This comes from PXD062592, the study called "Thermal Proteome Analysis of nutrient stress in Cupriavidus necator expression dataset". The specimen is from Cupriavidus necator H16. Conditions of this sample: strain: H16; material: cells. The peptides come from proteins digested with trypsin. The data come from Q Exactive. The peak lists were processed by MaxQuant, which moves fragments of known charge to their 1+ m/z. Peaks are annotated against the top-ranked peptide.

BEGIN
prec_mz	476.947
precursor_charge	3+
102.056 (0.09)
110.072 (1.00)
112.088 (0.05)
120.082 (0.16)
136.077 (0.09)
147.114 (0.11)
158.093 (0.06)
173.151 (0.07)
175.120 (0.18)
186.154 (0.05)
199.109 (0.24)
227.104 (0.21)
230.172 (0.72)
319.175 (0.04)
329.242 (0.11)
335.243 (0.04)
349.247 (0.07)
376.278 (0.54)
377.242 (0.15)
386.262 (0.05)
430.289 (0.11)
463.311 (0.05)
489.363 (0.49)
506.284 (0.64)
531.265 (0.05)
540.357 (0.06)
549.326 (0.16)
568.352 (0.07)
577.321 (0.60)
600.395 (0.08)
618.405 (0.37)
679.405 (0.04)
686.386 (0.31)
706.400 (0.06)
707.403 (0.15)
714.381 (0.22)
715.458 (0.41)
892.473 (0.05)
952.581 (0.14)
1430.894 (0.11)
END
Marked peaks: y1 at 376.278, y2 at 489.363, y3 at 618.405, y4 at 715.458, b1 at 377.242, b2 at 506.284, b3 at 577.321, b4 at 714.381, y3-18 at 600.395, a1 at 349.247, a3 at 549.326, a4 at 686.386, int(PE-28) at 199.109, int(PE) at 227.104, imm E at 102.056, imm H at 110.072, imm F at 120.082, whole tag at 230.172
Leading candidate: [+229.1629]-FEAHPELK[+229.1629]
Conf.: 99%
Modified residues: a TMT 6/10/11-plex tag on the N-terminus and a TMT 6/10/11-plex tag on K8 | Formula: C61[13C]8H107N13[15N]2O17 | Calculated monoisotopic mass: 1427.8178 Da | Intensity explained: 79% | Bond coverage: 7 of 7 | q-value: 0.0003 | From protein: Flavohemoprotein (hmp, P39662) | Species: Cupriavidus necator | Residues whose order the peaks leave open: none